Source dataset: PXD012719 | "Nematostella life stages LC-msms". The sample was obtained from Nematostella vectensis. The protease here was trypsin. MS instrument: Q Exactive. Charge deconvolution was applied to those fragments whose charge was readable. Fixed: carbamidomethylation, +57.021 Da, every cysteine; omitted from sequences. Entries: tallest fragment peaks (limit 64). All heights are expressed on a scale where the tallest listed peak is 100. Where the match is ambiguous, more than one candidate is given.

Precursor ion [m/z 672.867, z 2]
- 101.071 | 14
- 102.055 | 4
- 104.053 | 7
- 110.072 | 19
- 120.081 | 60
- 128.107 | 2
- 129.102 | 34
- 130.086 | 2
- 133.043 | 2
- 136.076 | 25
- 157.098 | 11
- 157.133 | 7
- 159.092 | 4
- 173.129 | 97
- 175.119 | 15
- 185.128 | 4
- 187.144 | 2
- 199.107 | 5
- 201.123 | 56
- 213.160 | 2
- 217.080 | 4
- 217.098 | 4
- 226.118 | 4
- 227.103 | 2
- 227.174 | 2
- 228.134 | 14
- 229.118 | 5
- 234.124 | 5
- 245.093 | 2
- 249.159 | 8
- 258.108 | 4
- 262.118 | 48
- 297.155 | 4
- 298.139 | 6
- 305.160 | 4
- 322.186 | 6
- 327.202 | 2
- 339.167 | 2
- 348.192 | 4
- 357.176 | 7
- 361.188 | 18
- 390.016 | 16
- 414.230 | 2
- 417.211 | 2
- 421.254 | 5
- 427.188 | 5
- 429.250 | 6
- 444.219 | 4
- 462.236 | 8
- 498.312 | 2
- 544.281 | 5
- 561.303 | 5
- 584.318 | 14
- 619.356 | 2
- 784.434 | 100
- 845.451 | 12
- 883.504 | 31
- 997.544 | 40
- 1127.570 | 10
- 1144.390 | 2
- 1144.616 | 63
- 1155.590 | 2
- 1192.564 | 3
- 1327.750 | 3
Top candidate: TVFNVISYVFR
Confidence: confident, 99%
PTMs: none
Matched intensity: 71%
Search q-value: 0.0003
Source protein: COMM domain-containing protein 6 (NEMVEDRAFT_v1g243323, A7S761)
Residues: 66-76
Organism: Nematostella vectensis
Measured neutral mass: 1343.719 Da
Annotation: {"imm(F)": 120.081, "imm(Y)": 136.076, "a2": 173.129, "y1": 175.119, "b2": 201.123, "internal-VI": 213.160, "internal-FN-CO": 234.124, "internal-FN": 262.118, "y2-NH3": 305.160, "y2": 322.186, "internal-NVI": 327.202, "b3": 348.192, "internal-VFN": 361.188, "y3": 421.254, "b4-H2O": 444.219, "b4": 462.236, "b5-NH3": 544.281, "b5": 561.303, "y4": 584.318, "y6": 784.434, "y7": 883.504, "y8": 997.544, "y9": 1144.616}